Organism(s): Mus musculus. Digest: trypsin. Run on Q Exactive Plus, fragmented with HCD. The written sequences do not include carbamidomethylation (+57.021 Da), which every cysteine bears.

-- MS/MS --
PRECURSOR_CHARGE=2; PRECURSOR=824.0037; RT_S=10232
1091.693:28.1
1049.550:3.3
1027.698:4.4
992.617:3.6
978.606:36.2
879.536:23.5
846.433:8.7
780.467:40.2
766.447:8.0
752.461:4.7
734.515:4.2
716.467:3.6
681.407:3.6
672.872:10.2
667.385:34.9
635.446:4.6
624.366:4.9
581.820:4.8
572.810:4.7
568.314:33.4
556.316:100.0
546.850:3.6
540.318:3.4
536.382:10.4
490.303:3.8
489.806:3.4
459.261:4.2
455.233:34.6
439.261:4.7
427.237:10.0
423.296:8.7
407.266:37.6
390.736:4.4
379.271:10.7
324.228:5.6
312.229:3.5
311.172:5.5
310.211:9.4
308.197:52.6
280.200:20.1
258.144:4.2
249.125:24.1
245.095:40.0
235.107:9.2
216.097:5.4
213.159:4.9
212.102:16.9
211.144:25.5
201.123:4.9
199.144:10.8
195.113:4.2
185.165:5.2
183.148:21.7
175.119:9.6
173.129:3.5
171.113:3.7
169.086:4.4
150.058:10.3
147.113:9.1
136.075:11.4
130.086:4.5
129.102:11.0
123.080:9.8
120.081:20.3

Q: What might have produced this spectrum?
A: {"VVLPM[Oxidation]PILVLPPIVM": "very high"}

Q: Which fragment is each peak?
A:
| m/z | ion |
|---|---|
| 150.058 | y1 |
| 249.125 | y2 |
| 459.261 | y4 |
| 199.144 | b2 |
| 312.229 | b3 |
| 556.316 | b5 |
| 766.447 | b7 |
| 879.536 | b8 |
| 978.606 | b9 |
| 1091.693 | b10 |
| 308.197 | internal-LPP |
| 310.211 | internal-VLP |
| 324.228 | internal-PIL |
| 407.266 | internal-VLPP |
| 423.296 | internal-PILV |
| 455.233 | internal-LPM[Oxidation]P |
| 536.382 | internal-PILVL |
| 568.314 | internal-PM[Oxidation]PIL |
| 667.385 | internal-PM[Oxidation]PILV |

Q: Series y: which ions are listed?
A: y1, y2 and y4.

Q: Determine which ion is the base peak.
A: mz=556.316; ion=b5; description=the first 5 residues (VVLPM), charge 1+

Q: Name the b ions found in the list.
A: b2, b3, b5, b7, b8, b9 and b10.

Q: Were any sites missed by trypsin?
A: It has none.